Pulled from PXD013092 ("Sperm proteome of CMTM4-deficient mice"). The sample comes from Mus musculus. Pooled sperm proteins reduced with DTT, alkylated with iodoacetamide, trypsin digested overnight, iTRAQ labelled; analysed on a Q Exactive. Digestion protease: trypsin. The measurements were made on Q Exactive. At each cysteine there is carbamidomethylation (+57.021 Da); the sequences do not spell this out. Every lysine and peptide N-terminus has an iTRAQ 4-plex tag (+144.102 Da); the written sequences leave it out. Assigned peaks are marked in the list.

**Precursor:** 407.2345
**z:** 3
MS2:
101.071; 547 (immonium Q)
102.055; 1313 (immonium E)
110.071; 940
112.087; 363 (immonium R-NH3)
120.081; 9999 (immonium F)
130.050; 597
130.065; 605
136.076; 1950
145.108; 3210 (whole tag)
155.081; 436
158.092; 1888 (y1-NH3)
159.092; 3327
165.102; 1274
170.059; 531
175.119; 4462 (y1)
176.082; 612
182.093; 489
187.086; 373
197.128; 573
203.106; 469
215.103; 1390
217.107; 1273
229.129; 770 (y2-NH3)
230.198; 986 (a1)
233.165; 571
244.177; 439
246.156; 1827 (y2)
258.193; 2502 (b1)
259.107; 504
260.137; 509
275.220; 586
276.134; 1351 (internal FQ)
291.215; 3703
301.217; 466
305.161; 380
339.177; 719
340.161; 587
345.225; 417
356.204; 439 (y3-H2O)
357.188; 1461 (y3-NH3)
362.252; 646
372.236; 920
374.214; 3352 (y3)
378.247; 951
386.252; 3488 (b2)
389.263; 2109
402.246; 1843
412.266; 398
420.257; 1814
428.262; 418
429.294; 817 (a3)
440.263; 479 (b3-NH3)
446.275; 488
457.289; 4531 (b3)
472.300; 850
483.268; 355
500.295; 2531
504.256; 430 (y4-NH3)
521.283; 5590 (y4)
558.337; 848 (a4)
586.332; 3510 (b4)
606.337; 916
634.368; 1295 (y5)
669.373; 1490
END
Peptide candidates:
  LQAEIFQAR - high, 99%
Molecular formula: C52[13C]3H90N15[15N]O15; Precursor mass error: -2.1 ppm; Intensity explained: 58%; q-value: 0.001; Order not shown by the fragments: none